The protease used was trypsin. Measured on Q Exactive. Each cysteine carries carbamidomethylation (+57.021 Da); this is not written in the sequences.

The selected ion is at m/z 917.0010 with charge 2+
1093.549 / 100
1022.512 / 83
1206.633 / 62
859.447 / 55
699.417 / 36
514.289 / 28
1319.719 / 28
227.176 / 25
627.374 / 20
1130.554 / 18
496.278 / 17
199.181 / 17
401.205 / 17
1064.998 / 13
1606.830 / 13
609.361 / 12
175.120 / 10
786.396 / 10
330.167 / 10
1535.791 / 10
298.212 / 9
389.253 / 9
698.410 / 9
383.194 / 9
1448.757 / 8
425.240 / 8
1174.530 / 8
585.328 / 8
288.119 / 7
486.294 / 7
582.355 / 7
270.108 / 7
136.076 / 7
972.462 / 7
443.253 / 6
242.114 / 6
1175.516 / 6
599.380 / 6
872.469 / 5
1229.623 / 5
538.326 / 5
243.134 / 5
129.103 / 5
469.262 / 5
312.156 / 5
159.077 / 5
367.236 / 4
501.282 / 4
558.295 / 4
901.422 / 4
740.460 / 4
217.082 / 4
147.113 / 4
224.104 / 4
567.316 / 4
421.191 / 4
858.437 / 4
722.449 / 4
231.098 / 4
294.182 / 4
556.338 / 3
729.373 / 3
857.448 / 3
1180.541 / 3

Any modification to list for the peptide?
Negative.

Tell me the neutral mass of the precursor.
1831.987 Da [(m/z − 1.00728) × 2].

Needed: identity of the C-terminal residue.
R, arginine.

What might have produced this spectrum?
ILASELLAYCPNVTLR (secure)

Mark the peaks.
immonium Y 136.08, AS internal 159.08, y1 175.12, a2 199.18, SE internal 217.08, b2 227.18, EL internal 243.13, ASE-H2O internal 270.11, ASE internal 288.12, b3 298.21, SEL-H2O internal 312.16, SEL internal 330.17, b4-H2O 367.24, y3 389.25, LASE internal 401.21, SELL internal 443.25, a5 486.29, b5-H2O 496.28, b5 514.29, a6 599.38, b6-H2O 609.36, b6 627.37, y6 699.42, b7-H2O 722.45, b7 740.46, y7 859.45, y8 1022.51, y9 1093.55, y10 1206.63, y11 1319.72, y12 1448.76, y13 1535.79, y14 1606.83

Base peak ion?
The ion y9 gives the peak at m/z 1093.549; it corresponds to the last 9 residues (AYCPNVTLR), charge 1+.

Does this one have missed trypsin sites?
Count: 0.